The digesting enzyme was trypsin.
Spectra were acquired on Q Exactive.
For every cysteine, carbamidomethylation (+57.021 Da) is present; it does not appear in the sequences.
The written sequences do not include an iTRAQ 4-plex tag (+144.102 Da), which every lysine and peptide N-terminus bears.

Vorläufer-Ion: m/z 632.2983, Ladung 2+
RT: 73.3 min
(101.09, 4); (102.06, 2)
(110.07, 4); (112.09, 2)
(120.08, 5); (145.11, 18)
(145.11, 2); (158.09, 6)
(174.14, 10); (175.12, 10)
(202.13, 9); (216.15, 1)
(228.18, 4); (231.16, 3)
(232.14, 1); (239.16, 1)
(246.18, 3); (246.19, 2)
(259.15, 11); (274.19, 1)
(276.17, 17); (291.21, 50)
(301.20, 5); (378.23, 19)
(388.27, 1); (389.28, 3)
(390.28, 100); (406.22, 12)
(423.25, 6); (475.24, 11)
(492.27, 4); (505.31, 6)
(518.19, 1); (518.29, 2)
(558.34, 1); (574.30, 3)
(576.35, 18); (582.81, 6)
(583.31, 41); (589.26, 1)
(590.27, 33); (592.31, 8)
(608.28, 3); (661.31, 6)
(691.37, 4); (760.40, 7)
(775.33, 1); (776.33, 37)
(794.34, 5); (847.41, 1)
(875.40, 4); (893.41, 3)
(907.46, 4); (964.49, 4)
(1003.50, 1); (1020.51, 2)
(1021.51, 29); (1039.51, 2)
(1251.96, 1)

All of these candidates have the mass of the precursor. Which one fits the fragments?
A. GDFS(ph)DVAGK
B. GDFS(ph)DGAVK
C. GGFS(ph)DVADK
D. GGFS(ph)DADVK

Best fit: D
Count of matched b and y ions: 2 for A, 3 for B, 6 for C and 8 for D.

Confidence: 0.99
Assigned peaks:
| m/z | ion |
|---|---|
| 291.21 | y1 |
| 390.28 | y2 |
| 505.31 | y3 |
| 576.35 | y4 |
| 691.37 | y5 |
| 202.13 | b1 |
| 259.15 | b2 |
| 406.22 | b3 |
| 274.19 | y1-17 |
| 558.34 | y4-18 |
| 760.40 | y6-98 |
| 907.46 | y7-98 |
| 964.49 | y8-98 |
| 475.24 | b4-98 |
| 590.27 | b5-98 |
| 661.31 | b6-98 |
| 776.33 | b7-98 |
| 875.40 | b8-98 |
| 174.14 | a1 |
| 231.16 | a2 |
| 378.23 | a3 |
| 583.31 | parent-98^2 |
| 120.08 | imm F |
| 145.11 | tag ion |